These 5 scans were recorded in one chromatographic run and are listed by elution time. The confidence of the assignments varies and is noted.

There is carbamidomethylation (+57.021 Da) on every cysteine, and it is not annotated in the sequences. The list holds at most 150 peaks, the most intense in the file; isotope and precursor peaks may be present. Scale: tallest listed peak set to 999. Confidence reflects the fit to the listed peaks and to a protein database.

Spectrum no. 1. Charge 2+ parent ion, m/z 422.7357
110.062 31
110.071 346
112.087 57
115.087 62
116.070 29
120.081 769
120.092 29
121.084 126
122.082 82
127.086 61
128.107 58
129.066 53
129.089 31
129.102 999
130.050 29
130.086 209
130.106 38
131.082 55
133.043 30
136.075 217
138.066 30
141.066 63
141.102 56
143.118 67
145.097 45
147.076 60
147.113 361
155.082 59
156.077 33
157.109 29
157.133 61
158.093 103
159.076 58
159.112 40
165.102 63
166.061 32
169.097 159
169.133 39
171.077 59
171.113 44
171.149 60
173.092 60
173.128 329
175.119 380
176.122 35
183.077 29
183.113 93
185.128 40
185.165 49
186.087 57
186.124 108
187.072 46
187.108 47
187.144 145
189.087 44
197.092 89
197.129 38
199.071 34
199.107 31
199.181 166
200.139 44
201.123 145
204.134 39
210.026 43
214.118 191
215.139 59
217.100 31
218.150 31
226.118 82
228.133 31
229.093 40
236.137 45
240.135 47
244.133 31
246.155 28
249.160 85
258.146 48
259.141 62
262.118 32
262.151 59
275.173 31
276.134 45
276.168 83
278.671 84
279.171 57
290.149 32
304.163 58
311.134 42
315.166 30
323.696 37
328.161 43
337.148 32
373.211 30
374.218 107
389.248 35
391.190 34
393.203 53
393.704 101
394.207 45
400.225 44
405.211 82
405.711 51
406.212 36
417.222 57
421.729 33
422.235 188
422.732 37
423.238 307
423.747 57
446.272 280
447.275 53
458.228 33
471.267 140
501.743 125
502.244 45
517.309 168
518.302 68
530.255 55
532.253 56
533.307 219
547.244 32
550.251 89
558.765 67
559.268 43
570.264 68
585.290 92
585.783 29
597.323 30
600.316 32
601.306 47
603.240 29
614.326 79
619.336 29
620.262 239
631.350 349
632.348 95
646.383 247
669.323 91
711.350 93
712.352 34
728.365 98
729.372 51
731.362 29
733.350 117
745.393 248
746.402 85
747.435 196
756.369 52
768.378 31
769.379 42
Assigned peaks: 112.087: imm(R-17); 157.109: y1-18; 158.093: y1-17; 175.119: y1; 176.122: y1 13C; 186.124: a2; 197.092: b2-17; 214.118: b2; 259.141: y2-17; 276.168: y2; 311.134: b3-17; 328.161: b3; 389.248: y3; 422.732: precursor^2; 446.272: y4; 447.275: y4 13C; 517.309: y5; 614.326: y6-17; 631.350: y6; 632.348: y6 13C; 728.365: y7-17; 729.372: y7-17 13C; 745.393: y7; 746.402: y7 13C
Rank 1: VNNAGITR
Confidence: 99%
Next best: none found
Monoisotopic mass: 843.4563 Da | Precursor mass error: +0.7 ppm | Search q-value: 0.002 | Neutral mass: 843.457 Da | Order taken from the database: none

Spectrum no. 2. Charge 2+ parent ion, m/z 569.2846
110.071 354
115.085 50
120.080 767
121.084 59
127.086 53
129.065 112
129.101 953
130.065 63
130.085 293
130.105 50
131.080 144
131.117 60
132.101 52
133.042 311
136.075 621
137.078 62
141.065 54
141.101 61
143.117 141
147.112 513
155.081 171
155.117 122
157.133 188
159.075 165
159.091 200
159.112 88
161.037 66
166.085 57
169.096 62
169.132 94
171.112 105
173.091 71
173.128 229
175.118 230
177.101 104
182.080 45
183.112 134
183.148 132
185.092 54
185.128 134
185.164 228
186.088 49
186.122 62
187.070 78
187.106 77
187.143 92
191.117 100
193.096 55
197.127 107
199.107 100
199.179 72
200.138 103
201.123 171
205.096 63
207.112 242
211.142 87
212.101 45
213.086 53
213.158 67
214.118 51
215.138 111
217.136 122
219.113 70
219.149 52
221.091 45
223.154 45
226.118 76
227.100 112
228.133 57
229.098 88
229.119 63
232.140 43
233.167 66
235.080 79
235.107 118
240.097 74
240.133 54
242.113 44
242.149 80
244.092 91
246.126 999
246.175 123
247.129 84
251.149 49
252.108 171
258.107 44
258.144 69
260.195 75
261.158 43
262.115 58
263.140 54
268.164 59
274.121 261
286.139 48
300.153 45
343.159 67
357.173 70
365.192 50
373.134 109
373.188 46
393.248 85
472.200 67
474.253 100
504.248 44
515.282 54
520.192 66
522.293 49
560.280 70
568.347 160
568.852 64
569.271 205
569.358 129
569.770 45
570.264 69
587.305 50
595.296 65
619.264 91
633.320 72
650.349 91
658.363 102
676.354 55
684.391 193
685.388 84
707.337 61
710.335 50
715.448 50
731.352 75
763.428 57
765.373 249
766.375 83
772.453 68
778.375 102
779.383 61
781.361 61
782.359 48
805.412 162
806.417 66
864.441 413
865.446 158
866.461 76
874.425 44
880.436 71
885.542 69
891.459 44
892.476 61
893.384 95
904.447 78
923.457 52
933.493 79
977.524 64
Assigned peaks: 120.080: imm(F); 121.084: imm(F) 13C; 129.101: y1-18; 130.085: y1-17; 130.105: y1-18 13C; 133.042: a1; 147.112: y1; 246.126: a2; 247.129: a2 13C; 274.121: b2; 343.159: int VDQ; 373.134: int DQE; 373.188: b3; 393.248: y3; 472.200: int VDQE; 522.293: y4; 560.280: precursor-18^2; 633.320: y5-17; 650.349: y5; 765.373: y6; 766.375: y6 13C; 864.441: y7; 865.446: y7 13C; 977.524: y8
Rank 1: CLVDQEFVK
Confidence: 99%
Next best: none found
Monoisotopic mass: 1136.5536 Da | Precursor mass error: +0.9 ppm | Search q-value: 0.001 | Neutral mass: 1136.555 Da | Order taken from the database: F7-V8

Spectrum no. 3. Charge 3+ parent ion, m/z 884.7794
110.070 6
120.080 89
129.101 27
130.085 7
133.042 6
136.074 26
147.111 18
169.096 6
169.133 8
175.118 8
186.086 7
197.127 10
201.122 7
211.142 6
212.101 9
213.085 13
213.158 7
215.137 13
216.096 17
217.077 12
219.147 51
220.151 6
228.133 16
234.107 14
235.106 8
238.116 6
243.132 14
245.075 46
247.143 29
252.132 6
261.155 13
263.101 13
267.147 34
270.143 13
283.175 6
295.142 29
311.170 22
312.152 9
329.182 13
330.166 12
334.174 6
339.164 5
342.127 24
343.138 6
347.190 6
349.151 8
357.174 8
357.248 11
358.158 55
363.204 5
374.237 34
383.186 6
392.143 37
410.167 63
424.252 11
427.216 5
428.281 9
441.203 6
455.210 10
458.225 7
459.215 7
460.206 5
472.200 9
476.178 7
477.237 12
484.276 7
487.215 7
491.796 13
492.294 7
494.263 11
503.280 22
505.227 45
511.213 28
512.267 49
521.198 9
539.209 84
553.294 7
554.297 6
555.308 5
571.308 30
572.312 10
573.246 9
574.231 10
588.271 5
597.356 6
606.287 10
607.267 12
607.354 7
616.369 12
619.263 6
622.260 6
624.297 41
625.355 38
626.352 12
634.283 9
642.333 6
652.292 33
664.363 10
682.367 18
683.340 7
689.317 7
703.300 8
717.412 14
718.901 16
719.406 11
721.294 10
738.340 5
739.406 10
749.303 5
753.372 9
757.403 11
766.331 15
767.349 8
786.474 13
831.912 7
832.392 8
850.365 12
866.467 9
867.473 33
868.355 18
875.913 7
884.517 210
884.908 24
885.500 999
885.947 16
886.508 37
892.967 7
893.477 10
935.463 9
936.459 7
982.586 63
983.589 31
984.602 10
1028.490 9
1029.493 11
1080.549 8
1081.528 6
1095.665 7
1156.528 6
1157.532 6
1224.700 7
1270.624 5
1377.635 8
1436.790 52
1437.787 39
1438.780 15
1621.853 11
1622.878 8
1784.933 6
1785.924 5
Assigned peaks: 120.080: imm(F); 129.101: y1-18; 130.085: y1-17; 133.042: imm(C(cam)); 136.074: imm(Y); 147.111: y1; 219.147: a2; 220.151: a2 13C; 247.143: b2; 312.152: int VTE-18; 330.166: int VTE; 334.174: b3; 342.127: int PDE; 357.248: y3; 358.158: int DEL; 427.216: int PVTE; 428.281: y4; 455.210: int PDEL; 491.796: y9^2; 492.294: y9^2 13C; 555.308: int PVTEK; 718.901: y13^2; 719.406: y13^2 13C; 786.474: y7; 850.365: b8-18; 892.967: y16^2; 982.586: y9; 983.589: y9 13C; 1095.665: y10; 1224.700: y11; 1436.790: y13; 1437.787: y13 13C; 1438.780: y13 13C2; 1621.853: y15; 1784.933: y16; 1785.924: y16 13C
Rank 1: VFSSSCTVYGQPDELPVTEKAPIK
Confidence: 90%
Next best: none found
Monoisotopic mass: 2651.3153 Da | Precursor mass error: +0.4 ppm | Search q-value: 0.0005 | Neutral mass: 2651.316 Da | Order taken from the database: V1-F2, S4-V8, G10-Q11, P12-D13, P16-V17, T18-K20, P22-I23

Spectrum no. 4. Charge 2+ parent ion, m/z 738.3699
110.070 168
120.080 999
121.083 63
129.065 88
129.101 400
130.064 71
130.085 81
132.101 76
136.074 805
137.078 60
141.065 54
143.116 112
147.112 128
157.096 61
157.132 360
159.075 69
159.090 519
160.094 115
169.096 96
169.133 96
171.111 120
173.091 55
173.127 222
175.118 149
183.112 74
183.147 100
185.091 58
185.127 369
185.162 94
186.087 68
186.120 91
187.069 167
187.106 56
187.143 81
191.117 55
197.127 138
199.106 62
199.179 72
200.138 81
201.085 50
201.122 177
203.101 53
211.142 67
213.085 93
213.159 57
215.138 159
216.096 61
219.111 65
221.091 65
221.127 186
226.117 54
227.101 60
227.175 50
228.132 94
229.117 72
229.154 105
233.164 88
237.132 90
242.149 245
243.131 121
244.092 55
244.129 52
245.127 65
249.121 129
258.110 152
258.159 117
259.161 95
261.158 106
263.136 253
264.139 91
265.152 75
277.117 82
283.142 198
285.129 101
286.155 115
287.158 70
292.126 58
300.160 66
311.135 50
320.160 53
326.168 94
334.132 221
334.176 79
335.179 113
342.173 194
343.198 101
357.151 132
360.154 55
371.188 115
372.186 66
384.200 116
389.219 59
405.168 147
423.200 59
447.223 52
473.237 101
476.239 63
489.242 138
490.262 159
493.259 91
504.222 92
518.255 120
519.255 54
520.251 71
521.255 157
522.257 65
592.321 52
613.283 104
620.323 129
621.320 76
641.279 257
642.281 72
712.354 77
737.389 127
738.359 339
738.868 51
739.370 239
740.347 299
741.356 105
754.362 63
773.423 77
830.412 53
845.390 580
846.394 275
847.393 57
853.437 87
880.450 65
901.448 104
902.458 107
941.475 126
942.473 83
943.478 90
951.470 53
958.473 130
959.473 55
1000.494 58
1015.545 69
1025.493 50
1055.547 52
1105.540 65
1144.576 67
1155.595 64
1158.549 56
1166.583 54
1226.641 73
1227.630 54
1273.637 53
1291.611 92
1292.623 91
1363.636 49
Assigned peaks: 110.070: imm(H); 120.080: imm(F); 121.083: imm(F) 13C; 157.132: a2; 185.127: b2; 187.106: y2-18; 242.149: b3; 342.173: y3; 371.188: b4; 384.200: int VFH; 423.200: y7^2; 447.223: int GEFL; 489.242: y4; 490.262: a5; 504.222: int PCVF; 518.255: b5; 519.255: b5 13C; 641.279: int PCVFH; 642.281: int PCVFH 13C; 738.359: precursor^2; 740.347: int PCVFHV; 741.356: int PCVFHV 13C; 845.390: y7; 846.394: y7 13C; 847.393: y7 13C2; 958.473: y8; 959.473: y8 13C; 1105.540: y9; 1291.611: y11; 1292.623: y11 13C
Rank 1: IAGEFLPCVFHVS
Confidence: 99%
Next best: none found
Monoisotopic mass: 1474.7279 Da | Precursor mass error: -1.8 ppm | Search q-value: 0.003 | Neutral mass: 1474.725 Da | Order taken from the database: I1-A2, P7-V9, H11-S13

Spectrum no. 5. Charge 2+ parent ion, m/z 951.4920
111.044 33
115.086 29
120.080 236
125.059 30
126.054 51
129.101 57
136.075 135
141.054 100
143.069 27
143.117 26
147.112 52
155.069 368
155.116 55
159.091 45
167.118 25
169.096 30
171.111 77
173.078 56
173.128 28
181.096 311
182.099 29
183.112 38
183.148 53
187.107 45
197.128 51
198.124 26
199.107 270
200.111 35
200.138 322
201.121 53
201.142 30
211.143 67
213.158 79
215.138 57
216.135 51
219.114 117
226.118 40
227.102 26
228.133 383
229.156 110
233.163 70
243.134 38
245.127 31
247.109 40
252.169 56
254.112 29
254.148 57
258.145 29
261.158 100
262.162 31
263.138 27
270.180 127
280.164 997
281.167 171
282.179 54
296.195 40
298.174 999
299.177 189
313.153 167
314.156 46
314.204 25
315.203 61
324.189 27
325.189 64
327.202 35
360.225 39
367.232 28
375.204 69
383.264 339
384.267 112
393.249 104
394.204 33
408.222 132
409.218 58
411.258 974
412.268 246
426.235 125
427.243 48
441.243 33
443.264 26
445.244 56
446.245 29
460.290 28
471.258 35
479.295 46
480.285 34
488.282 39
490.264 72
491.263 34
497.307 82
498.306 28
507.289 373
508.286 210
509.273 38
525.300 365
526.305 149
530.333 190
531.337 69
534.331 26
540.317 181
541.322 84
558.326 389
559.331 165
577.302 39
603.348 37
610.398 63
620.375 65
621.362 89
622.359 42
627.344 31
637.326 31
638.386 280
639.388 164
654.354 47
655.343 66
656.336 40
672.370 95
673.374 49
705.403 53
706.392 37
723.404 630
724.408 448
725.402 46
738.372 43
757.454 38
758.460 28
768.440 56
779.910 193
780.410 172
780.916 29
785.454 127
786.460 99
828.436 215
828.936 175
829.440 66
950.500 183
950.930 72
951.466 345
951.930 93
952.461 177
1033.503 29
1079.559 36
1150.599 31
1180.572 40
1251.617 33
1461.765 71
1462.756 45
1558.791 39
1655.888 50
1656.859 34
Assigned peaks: no ion series assigned
Rank 1: unidentified
Neutral mass: 1900.969 Da

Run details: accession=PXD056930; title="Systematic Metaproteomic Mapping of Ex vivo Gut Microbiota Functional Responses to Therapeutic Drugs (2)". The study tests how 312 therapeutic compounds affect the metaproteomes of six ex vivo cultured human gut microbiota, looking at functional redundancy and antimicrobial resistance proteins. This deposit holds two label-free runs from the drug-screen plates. Sample conditions: organism: human gut metagenome; material: feces (ex vivo cultured gut microbiota). Protease for the digest: trypsin. Spectra were acquired by HCD fragmentation; the instrument was Orbitrap Exploris 480.